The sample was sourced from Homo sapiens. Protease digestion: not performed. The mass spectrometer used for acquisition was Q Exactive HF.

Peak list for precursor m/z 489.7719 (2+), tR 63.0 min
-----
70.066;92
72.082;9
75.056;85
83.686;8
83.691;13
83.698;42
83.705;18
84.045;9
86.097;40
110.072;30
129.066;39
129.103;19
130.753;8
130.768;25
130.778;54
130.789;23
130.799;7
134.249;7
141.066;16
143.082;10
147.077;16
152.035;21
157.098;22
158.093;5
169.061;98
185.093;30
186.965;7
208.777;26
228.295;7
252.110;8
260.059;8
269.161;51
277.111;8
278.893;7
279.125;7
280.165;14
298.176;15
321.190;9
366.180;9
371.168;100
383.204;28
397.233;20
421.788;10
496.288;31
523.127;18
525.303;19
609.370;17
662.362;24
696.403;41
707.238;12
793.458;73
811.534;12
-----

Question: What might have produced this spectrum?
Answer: GQPSIINHI [99%]

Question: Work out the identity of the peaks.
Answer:
70.066 → imm(P)
84.045 → imm(Q-NH3)
86.097 → imm(L/I)
110.072 → imm(H)
157.098 → int. PS-CO
158.093 → a2
169.061 → b2-NH3
185.093 → int. PS
252.110 → int. NH
269.161 → y2
280.165 → int. PSI-H2O
298.176 → int. PSI
366.180 → y3-NH3
383.204 → y3
397.233 → y7²⁺
496.288 → y4
525.303 → int. PSIIN
609.370 → y5
662.362 → int. PSIINH
696.403 → y6
793.458 → y7

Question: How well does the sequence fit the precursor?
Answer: Calculated m/z 489.7720 implies an error of -0.2 ppm.

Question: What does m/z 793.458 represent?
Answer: The peak at m/z 793.458 is y7: the last 7 residues (PSIINHI), charge 1+.

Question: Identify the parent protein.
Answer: BTB/POZ domain-containing protein 9 (BTBD9, Q96Q07), residues 327 to 335.

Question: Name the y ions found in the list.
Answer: y2, y3, y4, y5, y6 and y7.